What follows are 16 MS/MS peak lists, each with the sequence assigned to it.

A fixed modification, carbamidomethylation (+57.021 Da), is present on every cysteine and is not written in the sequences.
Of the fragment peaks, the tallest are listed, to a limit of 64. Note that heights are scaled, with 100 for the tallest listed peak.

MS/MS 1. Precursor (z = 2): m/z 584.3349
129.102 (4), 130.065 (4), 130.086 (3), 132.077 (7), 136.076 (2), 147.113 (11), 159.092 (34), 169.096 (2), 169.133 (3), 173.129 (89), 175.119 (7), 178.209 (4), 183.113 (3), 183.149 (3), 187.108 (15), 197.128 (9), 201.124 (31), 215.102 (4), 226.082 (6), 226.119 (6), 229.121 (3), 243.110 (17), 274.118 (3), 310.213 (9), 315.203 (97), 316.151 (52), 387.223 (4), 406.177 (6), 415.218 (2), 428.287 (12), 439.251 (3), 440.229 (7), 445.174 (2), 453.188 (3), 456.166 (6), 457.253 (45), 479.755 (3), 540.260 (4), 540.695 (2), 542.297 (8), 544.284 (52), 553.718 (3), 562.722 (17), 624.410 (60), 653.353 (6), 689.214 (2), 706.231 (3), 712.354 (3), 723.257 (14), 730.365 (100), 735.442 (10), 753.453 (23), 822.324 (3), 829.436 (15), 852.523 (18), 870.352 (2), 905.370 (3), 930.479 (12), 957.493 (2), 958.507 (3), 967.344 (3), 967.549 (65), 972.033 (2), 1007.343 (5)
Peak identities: y1 (147.113) | y3 (315.203) | y4 (428.287) | y6 (624.410) | y7 (753.453) | y8 (852.523) | y9 (967.549) | b2 (201.124) | b3 (316.151) | b4 (415.218) | y1-18 (129.102) | y1-17 (130.086) | y7-18 (735.442) | b2-18 (183.113) | a2 (173.129) | a4 (387.223) | PA internal (169.096) | PV-28 internal (169.133) | DV-28 internal (187.108) | PV internal (197.128) | DV internal (215.102) | LD internal (229.121) | PVI internal (310.213)
Candidates, best first:
#1 SLDVEPVIPAK | high
Monoisotopic mass: 1166.6547 Da; Backbone bonds with an ion: 7 of 10

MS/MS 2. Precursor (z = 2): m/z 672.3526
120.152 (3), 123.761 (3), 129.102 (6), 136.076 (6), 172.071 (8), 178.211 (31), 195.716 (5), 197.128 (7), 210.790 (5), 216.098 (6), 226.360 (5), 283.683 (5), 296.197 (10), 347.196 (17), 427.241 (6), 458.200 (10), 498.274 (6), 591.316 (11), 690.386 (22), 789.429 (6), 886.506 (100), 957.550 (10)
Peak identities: y3 (347.196) | y5 (591.316) | y6 (690.386) | y8 (886.506) | y9 (957.550) | b2 (172.071) | b5 (458.200) | y1-18 (129.102) | PV internal (197.128) | NT internal (216.098) | PVV internal (296.197) | PVVM internal (427.241)
Candidates, best first:
#1 GNTNAPVVMIAEK | high
Monoisotopic mass: 1342.6915 Da; Backbone bonds with an ion: 6 of 12

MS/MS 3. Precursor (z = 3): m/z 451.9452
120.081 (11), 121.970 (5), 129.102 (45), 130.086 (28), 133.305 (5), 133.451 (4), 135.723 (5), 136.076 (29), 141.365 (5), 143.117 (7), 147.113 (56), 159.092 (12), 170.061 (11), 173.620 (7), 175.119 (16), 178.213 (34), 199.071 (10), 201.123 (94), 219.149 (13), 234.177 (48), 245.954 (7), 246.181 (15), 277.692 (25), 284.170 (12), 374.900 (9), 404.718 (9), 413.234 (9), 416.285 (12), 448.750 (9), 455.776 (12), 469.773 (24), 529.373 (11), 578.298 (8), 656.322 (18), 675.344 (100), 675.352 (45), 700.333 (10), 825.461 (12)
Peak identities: y1 (147.113) | y2 (246.181) | y4 (416.285) | y5 (529.373) | b7 (825.461) | b7^2+ (413.234) | b8^2+ (469.773) | y1-18 (129.102) | y1-17 (130.086) | b7-17^2+ (404.718)
Candidates, best first:
#1 RKPLSENIAVVK | fairly high
Monoisotopic mass: 1352.8140 Da; Backbone bonds with an ion: 4 of 11; Organism: Trichoplusia ni

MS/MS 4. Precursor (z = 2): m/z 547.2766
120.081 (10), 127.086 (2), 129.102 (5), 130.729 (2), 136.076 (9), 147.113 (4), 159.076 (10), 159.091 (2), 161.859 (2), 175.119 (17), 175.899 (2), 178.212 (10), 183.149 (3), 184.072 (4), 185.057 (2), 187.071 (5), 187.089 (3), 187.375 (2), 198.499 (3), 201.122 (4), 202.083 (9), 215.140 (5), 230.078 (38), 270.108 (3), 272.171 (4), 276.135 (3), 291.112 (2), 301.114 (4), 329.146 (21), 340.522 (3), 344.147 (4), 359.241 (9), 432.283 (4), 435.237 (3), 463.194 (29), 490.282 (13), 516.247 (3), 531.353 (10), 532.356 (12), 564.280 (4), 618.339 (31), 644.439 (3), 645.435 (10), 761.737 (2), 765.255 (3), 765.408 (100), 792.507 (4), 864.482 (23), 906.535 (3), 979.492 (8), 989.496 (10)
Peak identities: y1 (175.119) | y3 (359.241) | y4 (490.282) | y5 (618.339) | y6 (765.408) | y7 (864.482) | b2 (230.078) | b3 (329.146) | a2 (202.083) | FQ internal (276.135) | F immonium (120.081)
Candidates, best first:
#1 NDVFQMAIR | high
Monoisotopic mass: 1092.5386 Da; Backbone bonds with an ion: 6 of 8

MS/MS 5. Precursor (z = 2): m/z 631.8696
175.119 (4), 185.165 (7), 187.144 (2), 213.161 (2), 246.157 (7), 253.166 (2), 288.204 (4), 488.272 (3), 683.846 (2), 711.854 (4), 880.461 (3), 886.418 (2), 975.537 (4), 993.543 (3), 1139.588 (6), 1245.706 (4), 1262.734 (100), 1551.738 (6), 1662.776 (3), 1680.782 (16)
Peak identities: y1 (175.119) | y2 (288.204) | y8 (880.461) | y9 (993.543) | b9 (975.537) | b9^2+ (488.272) | b2-17 (253.166) | p (1262.734)
Candidates, best first:
#1 LRLPSAAHELR | fairly high
Monoisotopic mass: 1261.7255 Da; Backbone bonds with an ion: 4 of 10; Organism: Trichoplusia ni

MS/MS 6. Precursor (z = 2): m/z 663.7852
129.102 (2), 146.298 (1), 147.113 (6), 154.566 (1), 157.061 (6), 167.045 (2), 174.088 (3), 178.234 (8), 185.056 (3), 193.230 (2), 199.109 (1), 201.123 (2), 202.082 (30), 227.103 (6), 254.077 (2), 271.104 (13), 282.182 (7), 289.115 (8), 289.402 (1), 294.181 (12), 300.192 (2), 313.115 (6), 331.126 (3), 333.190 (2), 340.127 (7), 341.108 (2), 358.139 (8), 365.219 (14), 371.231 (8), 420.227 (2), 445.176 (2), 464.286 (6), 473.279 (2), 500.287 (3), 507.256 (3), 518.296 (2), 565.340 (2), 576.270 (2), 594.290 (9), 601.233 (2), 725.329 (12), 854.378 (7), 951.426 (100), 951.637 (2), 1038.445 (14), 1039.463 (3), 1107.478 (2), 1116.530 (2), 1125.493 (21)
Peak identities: y1 (147.113) | y2 (333.190) | y3 (420.227) | y4 (507.256) | y5 (594.290) | y6 (725.329) | y7 (854.378) | y8 (951.426) | y10 (1125.493) | b2 (202.082) | b3 (289.115) | y1-18 (129.102) | y10-18 (1107.478) | b2-17 (185.056) | b3-18 (271.104) | b4-18 (358.139) | a2 (174.088) | PE-28 internal (199.109) | PE internal (227.103) | SPEM internal (445.176)
Candidates, best first:
#1 SNSSPEMSSSWK | high
Monoisotopic mass: 1325.5558 Da; Backbone bonds with an ion: 10 of 11

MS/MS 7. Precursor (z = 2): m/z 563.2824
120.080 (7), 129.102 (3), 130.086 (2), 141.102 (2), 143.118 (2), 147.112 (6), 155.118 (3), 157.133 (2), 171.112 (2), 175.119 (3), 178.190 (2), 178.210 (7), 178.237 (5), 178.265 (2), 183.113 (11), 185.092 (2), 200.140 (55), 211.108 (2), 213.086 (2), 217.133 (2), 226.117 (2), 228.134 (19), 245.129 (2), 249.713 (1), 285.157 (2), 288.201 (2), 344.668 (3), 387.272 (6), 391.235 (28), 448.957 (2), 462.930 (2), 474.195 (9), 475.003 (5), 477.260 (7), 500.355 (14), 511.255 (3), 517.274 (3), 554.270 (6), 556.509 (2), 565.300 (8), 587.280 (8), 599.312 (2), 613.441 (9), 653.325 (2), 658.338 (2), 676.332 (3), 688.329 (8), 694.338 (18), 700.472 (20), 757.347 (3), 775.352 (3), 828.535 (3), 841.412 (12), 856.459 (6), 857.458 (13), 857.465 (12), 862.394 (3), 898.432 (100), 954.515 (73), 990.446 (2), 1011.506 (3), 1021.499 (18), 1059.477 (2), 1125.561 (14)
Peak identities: y1 (147.112) | y3 (391.235) | y5 (565.300) | y6 (694.338) | y7 (841.412) | y8 (898.432) | y9 (1011.506) | b2 (228.134) | b3 (285.157) | y1-18 (129.102) | y1-17 (130.086) | y6-18 (676.332) | b2-17 (211.108) | a2 (200.140) | p-18^2+ (554.270) | p (1125.561) | LG-28 internal (143.118) | LG internal (171.112) | SP internal (185.092) | PF-28 internal (217.133) | PF internal (245.129) | F immonium (120.080)
Candidates, best first:
#1 NLGFESSPFK | high
Monoisotopic mass: 1124.5502 Da; Backbone bonds with an ion: 7 of 9

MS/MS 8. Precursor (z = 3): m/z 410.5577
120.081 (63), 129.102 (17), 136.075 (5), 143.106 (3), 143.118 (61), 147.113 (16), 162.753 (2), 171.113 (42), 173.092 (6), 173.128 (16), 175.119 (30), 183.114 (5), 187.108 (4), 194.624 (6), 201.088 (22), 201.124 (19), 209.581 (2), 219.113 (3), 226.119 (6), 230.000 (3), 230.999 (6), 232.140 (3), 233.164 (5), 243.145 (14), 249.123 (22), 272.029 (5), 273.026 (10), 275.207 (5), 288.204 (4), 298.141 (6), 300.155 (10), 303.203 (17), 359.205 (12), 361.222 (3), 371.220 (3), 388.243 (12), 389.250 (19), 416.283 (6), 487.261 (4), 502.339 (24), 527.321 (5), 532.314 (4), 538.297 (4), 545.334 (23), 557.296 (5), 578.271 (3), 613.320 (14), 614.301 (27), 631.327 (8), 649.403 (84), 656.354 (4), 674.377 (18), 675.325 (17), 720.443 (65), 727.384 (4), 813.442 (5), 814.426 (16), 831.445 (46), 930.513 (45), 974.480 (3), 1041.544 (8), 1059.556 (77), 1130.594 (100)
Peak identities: y1 (175.119) | y3 (388.243) | y3^2+ (194.624) | y6 (631.327) | y8 (831.445) | y9 (930.513) | y10 (1059.556) | y11 (1130.594) | b2 (171.113) | b3 (300.155) | y6-18 (613.320) | y6-17 (614.301) | y10-18 (1041.544) | a2 (143.118) | AE-28 internal (173.092) | SI-28 internal (173.128) | SI-18 internal (183.114) | VS internal (187.108) | AE internal (201.088) | SI internal (201.124)
Candidates, best first:
#1 VAEVSIGADGRR | high
Monoisotopic mass: 1228.6524 Da; Backbone bonds with an ion: 7 of 11

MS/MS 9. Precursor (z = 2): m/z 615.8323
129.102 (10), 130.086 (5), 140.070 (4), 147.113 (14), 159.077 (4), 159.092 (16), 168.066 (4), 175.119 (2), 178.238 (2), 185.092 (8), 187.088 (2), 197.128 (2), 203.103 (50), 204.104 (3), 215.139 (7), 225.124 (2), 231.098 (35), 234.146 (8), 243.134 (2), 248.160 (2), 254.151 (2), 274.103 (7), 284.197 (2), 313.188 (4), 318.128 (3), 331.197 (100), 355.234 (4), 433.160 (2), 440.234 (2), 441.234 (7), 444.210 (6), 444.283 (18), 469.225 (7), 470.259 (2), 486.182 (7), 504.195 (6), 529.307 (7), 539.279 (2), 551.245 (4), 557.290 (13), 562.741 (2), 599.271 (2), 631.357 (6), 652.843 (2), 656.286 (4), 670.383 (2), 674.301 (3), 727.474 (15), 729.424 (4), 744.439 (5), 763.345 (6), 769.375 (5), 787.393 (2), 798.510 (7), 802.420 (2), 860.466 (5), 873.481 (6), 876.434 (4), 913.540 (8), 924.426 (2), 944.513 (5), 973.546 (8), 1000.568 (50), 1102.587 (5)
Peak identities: y1 (147.113) | y2 (234.146) | y3 (331.197) | y4 (444.283) | y7 (727.474) | y8 (798.510) | y9 (913.540) | y10 (1000.568) | b2 (231.098) | b3 (318.128) | b4 (433.160) | b5 (504.195) | b7 (674.301) | b8 (787.393) | y1-18 (129.102) | y1-17 (130.086) | y3-18 (313.188) | y7-18^2+ (355.234) | b5-18 (486.182) | b6-18 (599.271) | b7-18 (656.286) | b8-18 (769.375) | a2 (203.103) | PS internal (185.092) | SDA internal (274.103) | IGI internal (284.197) | a2 iso1 (204.104)
Candidates, best first:
#1 TESDAIGIIPSK | high
Monoisotopic mass: 1229.6503 Da; Backbone bonds with an ion: 9 of 11; Organism: Trichoplusia ni

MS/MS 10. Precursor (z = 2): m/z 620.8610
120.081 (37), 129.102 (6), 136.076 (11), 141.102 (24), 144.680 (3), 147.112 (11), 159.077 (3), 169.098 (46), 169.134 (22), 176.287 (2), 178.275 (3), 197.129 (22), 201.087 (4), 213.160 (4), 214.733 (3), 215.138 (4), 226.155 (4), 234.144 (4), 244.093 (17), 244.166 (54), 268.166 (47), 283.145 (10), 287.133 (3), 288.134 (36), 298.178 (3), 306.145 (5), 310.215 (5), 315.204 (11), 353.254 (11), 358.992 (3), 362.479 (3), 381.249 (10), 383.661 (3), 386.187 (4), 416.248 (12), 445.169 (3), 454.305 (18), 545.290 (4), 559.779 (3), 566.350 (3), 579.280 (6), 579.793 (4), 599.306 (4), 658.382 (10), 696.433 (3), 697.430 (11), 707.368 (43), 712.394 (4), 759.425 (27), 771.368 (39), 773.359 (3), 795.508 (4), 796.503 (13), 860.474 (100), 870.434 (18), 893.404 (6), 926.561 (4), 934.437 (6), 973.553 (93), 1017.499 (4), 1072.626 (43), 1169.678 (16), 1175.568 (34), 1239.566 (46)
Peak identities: y1 (147.112) | y2 (244.166) | y3 (315.204) | y4 (416.248) | y5 (545.290) | y6 (658.382) | y7 (759.425) | y8 (860.474) | y9 (973.553) | y10 (1072.626) | y11 (1169.678) | b2 (169.098) | b3 (268.166) | b4 (381.249) | b7 (696.433) | y1-18 (129.102) | y2-18 (226.155) | y3-17 (298.178) | a2 (141.102) | a4 (353.254) | PV-28 internal (169.134) | PV internal (197.129) | VI internal (213.160) | IT internal (215.138) | PVI internal (310.215)
Candidates, best first:
#1 APVITTIETAPK | high
Monoisotopic mass: 1239.7075 Da; Backbone bonds with an ion: 11 of 11; Organism: Trichoplusia ni

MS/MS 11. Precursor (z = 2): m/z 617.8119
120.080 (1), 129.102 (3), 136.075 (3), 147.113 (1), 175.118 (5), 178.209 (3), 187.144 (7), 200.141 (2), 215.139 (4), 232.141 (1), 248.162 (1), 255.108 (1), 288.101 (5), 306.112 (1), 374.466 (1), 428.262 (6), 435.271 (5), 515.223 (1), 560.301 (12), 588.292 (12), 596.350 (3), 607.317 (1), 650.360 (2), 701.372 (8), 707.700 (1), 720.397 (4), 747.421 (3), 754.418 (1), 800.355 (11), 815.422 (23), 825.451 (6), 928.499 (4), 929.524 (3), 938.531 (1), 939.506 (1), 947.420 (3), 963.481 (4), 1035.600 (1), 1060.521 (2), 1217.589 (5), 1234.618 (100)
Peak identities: y1 (175.118) | y3 (435.271) | y5 (607.317) | y6 (720.397) | y8 (963.481) | y9^2+ (560.301) | b4 (515.223) | b7 (800.355) | b8 (947.420) | b9 (1060.521) | b2-17 (255.108) | p (1234.618) | F immonium (120.080)
Candidates, best first:
#1 DRNELGDFIR | high
Monoisotopic mass: 1233.6102 Da; Backbone bonds with an ion: 7 of 9

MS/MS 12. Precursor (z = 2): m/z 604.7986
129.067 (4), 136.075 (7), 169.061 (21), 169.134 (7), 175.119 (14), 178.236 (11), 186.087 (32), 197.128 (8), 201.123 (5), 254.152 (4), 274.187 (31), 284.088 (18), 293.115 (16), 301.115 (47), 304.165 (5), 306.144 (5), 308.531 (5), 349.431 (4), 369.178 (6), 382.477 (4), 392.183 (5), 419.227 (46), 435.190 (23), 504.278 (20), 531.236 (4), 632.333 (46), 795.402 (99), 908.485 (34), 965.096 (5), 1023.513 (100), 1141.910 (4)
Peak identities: y1 (175.119) | y2 (304.165) | y4 (504.278) | y5 (632.333) | y6 (795.402) | y7 (908.485) | y8 (1023.513) | b2 (186.087) | b3 (301.115) | b2-17 (169.061) | b3-17 (284.088) | SI internal (201.123) | DLY internal (392.183) | Y immonium (136.075)
Candidates, best first:
#1 GQDLYQSIER | high
Monoisotopic mass: 1207.5833 Da; Backbone bonds with an ion: 7 of 9

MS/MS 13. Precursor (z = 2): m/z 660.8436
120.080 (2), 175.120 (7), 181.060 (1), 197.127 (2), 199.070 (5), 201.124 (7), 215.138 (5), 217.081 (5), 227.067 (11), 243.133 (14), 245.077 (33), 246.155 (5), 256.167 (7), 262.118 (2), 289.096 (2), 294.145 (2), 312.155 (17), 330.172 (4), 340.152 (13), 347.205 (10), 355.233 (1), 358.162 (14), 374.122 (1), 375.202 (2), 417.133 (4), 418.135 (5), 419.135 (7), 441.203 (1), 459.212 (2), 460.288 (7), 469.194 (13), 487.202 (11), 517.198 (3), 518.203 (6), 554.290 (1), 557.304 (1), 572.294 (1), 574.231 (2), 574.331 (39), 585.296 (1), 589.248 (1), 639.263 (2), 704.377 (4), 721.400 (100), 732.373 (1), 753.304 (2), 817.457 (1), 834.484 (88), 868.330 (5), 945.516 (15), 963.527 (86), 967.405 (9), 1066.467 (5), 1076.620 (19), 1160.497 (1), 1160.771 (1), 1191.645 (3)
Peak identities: y1 (175.120) | y2 (246.155) | y3 (347.205) | y4 (460.288) | y5 (574.331) | y6 (721.400) | y7 (834.484) | y8 (963.527) | y9 (1076.620) | y10 (1191.645) | b2 (245.077) | b3 (358.162) | b4 (487.202) | y5-17 (557.304) | y6-17 (704.377) | y7-17 (817.457) | y8-18 (945.516) | b2-18 (227.067) | b3-18 (340.152) | b4-18 (469.194) | a2 (217.081) | a4 (459.212) | LT-18 internal (197.127) | LT internal (215.138) | IE internal (243.133) | FN internal (262.118) | LFN internal (375.202) | F immonium (120.080)
Candidates, best first:
#1 EDIELFNLTAR | high
Monoisotopic mass: 1319.6721 Da; Backbone bonds with an ion: 10 of 10; Organism: Trichoplusia ni

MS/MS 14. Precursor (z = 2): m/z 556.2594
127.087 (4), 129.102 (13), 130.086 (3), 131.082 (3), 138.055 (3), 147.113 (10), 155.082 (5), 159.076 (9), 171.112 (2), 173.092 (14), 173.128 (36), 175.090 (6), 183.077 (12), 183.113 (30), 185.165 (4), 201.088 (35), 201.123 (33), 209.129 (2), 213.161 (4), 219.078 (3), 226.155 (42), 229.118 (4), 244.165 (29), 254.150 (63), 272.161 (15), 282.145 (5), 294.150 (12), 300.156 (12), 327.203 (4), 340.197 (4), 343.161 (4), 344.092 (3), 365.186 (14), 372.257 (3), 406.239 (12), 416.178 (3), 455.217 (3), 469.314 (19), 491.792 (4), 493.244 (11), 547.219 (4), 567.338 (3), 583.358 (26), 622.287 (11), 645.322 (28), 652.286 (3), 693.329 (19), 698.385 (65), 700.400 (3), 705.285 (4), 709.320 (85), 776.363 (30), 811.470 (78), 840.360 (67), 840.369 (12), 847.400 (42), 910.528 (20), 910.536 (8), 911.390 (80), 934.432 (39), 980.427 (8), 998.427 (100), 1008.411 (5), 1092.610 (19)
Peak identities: y1 (147.113) | y2 (294.150) | y3 (365.186) | y4 (493.244) | y5 (622.287) | y6 (709.320) | y7 (840.360) | y8 (911.390) | y9 (998.427) | b2 (201.123) | b3 (272.161) | y1-18 (129.102) | y1-17 (130.086) | y6-64 (645.322) | y7-64 (776.363) | y8-64 (847.400) | y9-64 (934.432) | y9-18 (980.427) | b2-18 (183.113) | b3-18 (254.150) | a2 (173.128) | a3 (244.165) | SA-28 internal (131.082) | SA internal (159.076) | MS internal (219.078) | SEQA internal (416.178)
Candidates, best first:
#1 LSAMSEQAM(+15.99)K | high
Monoisotopic mass: 1110.5049 Da; Backbone bonds with an ion: 9 of 9

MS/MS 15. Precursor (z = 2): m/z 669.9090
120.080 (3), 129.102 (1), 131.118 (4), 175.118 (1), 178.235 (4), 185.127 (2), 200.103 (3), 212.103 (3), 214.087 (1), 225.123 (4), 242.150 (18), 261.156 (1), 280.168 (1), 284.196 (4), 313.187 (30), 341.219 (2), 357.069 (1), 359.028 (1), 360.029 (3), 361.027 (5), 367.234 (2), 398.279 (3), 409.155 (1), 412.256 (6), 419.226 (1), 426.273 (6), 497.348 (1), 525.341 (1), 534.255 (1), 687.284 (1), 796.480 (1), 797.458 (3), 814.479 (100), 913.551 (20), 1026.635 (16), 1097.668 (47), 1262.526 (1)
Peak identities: y1 (175.118) | y7 (814.479) | y8 (913.551) | y9 (1026.635) | y10 (1097.668) | b2 (242.150) | b3 (313.187) | b4 (426.273) | b5 (525.341) | y7-17 (797.458) | b2-17 (225.123) | a4 (398.279) | a5 (497.348) | AL internal (185.127) | QA internal (200.103) | ALV internal (284.196) | QALV internal (412.256)
Candidates, best first:
#1 IQALVPTVLTQR | fairly high
Monoisotopic mass: 1337.8031 Da; Backbone bonds with an ion: 5 of 11; Organism: Trichoplusia ni

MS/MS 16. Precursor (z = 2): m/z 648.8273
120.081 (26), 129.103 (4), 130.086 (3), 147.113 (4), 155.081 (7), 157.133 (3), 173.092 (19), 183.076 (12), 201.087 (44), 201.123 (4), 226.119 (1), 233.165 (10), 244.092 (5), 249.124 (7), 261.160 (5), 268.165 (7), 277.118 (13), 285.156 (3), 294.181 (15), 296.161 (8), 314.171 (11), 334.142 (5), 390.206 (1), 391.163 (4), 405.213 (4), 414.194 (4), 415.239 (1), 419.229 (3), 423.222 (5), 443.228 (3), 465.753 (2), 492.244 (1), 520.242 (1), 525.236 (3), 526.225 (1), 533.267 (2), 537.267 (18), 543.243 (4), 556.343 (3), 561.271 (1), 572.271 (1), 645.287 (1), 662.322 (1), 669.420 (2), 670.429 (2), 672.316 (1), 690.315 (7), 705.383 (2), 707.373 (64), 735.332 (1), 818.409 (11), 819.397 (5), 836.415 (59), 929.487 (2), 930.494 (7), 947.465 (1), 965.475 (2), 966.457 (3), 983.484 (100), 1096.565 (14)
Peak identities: y1 (147.113) | y2 (294.181) | y3 (423.222) | y4 (537.267) | y6 (707.373) | y7 (836.415) | y8 (983.484) | y8^2+ (492.244) | y9 (1096.565) | b2 (201.087) | b3 (314.171) | y1-18 (129.103) | y1-17 (130.086) | y3-18 (405.213) | y4-17 (520.242) | y7-18 (818.409) | y8-18 (965.475) | y8-17 (966.457) | b2-18 (183.076) | b3-18 (296.161) | b4-18 (443.228) | b5-18 (572.271) | a2 (173.092) | IF-28 internal (233.165) | NE internal (244.092) | FE-28 internal (249.124) | IF internal (261.160) | FE internal (277.118) | GIN internal (285.156) | FEG internal (334.142) | NEF internal (391.163) | F immonium (120.081)
Candidates, best first:
#1 EAIFEGINEFK | high
Monoisotopic mass: 1295.6398 Da; Backbone bonds with an ion: 8 of 10; Organism: Trichoplusia ni

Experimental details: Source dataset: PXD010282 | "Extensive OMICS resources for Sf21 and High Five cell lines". The study covers Spodoptera frugiperda and Trichoplusia ni. The digest was prepared with trypsin. The peak lists were processed by MaxQuant, which moves fragments of known charge to their 1+ m/z.